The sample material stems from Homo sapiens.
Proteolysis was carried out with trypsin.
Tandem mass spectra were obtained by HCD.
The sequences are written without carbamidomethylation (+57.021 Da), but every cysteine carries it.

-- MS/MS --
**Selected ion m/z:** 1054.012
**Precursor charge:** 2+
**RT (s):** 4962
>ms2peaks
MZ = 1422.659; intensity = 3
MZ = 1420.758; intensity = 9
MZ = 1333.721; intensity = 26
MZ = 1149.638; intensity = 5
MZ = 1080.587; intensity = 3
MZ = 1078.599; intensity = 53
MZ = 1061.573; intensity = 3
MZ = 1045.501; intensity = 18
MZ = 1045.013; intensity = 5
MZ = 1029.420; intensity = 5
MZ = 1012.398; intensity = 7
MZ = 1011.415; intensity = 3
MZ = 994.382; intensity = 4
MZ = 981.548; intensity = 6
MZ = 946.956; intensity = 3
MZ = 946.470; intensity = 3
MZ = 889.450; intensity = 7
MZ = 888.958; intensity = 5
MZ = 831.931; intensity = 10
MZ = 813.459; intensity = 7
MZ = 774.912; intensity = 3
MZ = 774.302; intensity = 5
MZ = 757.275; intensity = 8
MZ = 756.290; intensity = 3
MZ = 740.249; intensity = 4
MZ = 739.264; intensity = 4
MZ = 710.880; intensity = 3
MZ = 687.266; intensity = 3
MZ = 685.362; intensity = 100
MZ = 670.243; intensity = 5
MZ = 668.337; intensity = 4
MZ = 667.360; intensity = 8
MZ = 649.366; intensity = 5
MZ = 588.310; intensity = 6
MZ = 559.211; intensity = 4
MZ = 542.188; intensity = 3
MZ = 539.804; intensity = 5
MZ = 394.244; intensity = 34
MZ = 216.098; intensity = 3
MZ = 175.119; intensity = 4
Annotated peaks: y1 +R 175.119, y5 588.310, y6 +P 685.362, y7 +K 813.459, y9 +PA 981.548, y10 +P 1078.599, y10^2+ 539.804, y11 +A 1149.638, y13 +PS 1333.721, y13^2+ 667.360, y14 +S 1420.758, y14^2+ 710.880, y15^2+ +Q 774.912, y16^2+ +N 831.931, y17^2+ +N 888.958, y18^2+ +N[+0.9840] 946.470, b2 +NT 216.098, b5 +N[+0.9840]NN 559.211, b6 +Q 687.266, b7 +S 774.302, b10 +PSA 1029.420, b14 1422.659, y6-NH3 668.337, y10-NH3 1061.573, b5-NH3 542.188, b6-NH3 670.243, b7-H2O 756.290, b7-NH3 757.275, b10-H2O 1011.415, b10-NH3 1012.398, p-H2O^2+ 1045.013, p-NH3^2+ 1045.501, internal PPAK 394.244
Likeliest peptide: NTN[+0.9840]NNQSPSAPPAKPPSTQR, probability 0.60; alternatively NTNN[+0.9840]NQSPSAPPAKPPSTQR, probability 0.35
Measured neutral mass: 2106.009 Da